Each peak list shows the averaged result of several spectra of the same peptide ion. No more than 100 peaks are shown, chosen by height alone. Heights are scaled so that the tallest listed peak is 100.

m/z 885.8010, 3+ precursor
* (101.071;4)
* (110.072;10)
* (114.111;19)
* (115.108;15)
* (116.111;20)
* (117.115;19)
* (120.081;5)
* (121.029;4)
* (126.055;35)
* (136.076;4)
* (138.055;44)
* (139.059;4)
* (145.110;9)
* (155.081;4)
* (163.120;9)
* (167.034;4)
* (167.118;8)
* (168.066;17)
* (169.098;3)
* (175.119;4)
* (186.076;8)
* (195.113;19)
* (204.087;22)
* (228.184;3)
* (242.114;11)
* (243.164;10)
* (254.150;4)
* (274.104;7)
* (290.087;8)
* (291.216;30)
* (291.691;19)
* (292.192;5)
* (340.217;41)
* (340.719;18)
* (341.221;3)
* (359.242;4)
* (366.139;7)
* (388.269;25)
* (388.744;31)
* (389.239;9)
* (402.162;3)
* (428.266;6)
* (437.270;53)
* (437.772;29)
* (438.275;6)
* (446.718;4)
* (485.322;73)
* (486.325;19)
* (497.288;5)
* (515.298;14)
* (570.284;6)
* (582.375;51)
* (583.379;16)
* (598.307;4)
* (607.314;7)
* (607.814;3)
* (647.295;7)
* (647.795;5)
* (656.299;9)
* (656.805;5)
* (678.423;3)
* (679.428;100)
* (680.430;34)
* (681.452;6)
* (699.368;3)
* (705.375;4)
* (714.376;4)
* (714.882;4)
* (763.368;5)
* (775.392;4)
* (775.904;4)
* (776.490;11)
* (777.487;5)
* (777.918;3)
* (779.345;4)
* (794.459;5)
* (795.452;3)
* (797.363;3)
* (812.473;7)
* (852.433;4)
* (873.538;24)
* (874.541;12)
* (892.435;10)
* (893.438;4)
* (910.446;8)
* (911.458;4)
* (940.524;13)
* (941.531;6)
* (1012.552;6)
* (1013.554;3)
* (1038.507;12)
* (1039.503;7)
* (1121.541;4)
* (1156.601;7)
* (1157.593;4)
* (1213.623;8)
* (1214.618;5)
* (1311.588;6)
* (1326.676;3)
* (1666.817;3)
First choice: (itraq4)-TLSS(ph)PSLQTDGLTASVPPPPPPK(itraq4) [65%]; alternatively (itraq4)-TLS(ph)SPSLQTDGLTASVPPPPPPK(itraq4) [30%]
Localization is not certain.
Protein: Dedicator of cytokinesis protein 5 (Dock5, B2RY04)
Protein positions: 1799-1821
What each peak is under the best match:
ion	m/z
imm(Q)	101.071
reporter	114.111
reporter	115.108
reporter	116.111
reporter	117.115
tag ion	145.110
int(PP-28)	167.118
int(PP)	195.113
y3^2+	243.164
int(TDG)	274.104
y1	291.216
y4^2+	291.691
y4^2+ isotope	292.192
y5^2+	340.217
y5^2+ isotope	340.719
y5^2+ 2nd isotope	341.221
b2	359.242
y2	388.269
y6^2+	388.744
y6^2+ isotope	389.239
int(QTDG)	402.162
b3-18	428.266
y7^2+	437.270
y7^2+ isotope	437.772
y7^2+ 2nd isotope	438.275
y3	485.322
y3 isotope	486.325
b4-98	515.298
y4	582.375
y4 isotope	583.379
y5	679.428
y5 isotope	680.430
b6-18	779.345
b6	797.363
b7-98	812.473
y7	873.538
y7 isotope	874.541
b7-18	892.435
b7-18 isotope	893.438
b7	910.446
b7 isotope	911.458
b8-98	940.524
b8-98 isotope	941.531
b8	1038.507
b8 isotope	1039.503
b9-18	1121.541
b10-98	1156.601
b10-98 isotope	1157.593
b11-98	1213.623
b11-98 isotope	1214.618
b11	1311.588

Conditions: Sample organism: Mus musculus. The fragmentation method was HCD.